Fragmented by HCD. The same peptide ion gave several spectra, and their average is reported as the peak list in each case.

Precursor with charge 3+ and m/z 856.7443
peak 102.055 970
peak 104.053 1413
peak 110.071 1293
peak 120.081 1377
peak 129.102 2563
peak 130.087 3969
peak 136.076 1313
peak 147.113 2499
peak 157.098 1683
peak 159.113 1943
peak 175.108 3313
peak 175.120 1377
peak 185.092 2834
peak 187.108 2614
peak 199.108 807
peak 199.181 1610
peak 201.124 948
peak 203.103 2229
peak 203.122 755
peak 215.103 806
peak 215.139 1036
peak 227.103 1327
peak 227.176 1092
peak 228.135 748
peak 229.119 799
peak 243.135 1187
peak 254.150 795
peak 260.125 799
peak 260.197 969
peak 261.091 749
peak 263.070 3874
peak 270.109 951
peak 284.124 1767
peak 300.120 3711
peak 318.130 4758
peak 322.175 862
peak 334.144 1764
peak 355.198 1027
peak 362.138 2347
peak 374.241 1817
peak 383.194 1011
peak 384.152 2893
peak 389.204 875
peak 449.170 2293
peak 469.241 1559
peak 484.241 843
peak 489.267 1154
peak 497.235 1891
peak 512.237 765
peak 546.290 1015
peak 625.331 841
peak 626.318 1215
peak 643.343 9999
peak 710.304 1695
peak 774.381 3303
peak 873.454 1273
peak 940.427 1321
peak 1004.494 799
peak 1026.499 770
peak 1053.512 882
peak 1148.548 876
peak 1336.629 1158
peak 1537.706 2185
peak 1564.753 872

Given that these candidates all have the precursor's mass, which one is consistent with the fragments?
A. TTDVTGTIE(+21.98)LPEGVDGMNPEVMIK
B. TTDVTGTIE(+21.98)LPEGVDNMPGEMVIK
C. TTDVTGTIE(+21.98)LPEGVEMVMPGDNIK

The answer is C. The b and y ion matches total 7 for A, 7 for B and 16 for C.

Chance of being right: 99%
Fragment matches:
147.113	y1
260.197	y2
374.241	y3
489.267	y4
546.290	y5
643.343	y6
322.175	y6(2+)
774.381	y7
873.454	y8
1004.494	y9
203.103	b2
318.130	b3
940.427	b9
1053.512	b10
1336.629	b13
1564.753	b15
129.102	y1-H2O
130.087	y1-NH3
625.331	y6-H2O
626.318	y6-NH3
185.092	b2-H2O
300.120	b3-H2O
175.108	a2
157.098	internal GV
187.108	internal DV-CO
199.108	internal PE-CO
201.124	internal VT
215.103	internal DV
215.139	internal TI
227.103	internal PE
228.135	internal NI
229.119	internal VE
260.125	internal TGT
261.091	internal EM
270.109	internal PGD
284.124	internal PEG
383.194	internal PEGV
384.152	internal PGDN
497.235	internal PGDNI
512.237	internal PEGVE
102.055	immonium E
104.053	immonium M